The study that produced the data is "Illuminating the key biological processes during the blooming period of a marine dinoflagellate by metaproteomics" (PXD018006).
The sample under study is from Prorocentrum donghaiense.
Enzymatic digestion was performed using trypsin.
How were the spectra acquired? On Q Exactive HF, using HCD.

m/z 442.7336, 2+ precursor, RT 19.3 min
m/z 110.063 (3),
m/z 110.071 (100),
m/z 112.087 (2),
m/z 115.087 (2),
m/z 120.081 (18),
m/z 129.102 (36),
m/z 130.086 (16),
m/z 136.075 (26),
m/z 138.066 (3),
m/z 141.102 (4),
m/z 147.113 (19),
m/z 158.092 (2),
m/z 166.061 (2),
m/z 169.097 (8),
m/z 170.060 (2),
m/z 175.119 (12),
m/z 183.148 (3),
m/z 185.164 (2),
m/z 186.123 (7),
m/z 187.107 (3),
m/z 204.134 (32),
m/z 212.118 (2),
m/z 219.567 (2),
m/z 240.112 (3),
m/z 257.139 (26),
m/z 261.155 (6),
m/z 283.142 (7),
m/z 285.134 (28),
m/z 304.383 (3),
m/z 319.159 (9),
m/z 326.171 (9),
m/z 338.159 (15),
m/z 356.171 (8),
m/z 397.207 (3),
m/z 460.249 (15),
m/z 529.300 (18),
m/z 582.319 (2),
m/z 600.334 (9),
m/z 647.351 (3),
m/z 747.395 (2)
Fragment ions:
147.113	y_1 +K
204.134	y_2 +G
319.159	y_3 +D
529.300	y_5 +PL
600.334	y_6 +A
285.134	b_2 +HF
356.171	b_3 +A
129.102	y_1-18
130.086	y_1-17
186.123	y_2-18
187.107	y_2-17
582.319	y_6-18
338.159	b_3-18
257.139	a_2
141.102	internal-AP-28
169.097	internal-AP
326.171	internal-PLD
397.207	internal-APLD
110.071	Imm-H
120.081	Imm-F
Peptide: HFAPLDGK
Probability: 0.99
Modifications: none; Molecular formula: C41H61N11O11; Error: -2.9 ppm; Share of listed intensity explained: 78%; Bond coverage: 5 of 7; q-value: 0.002; Precursor neutral mass: 883.453 Da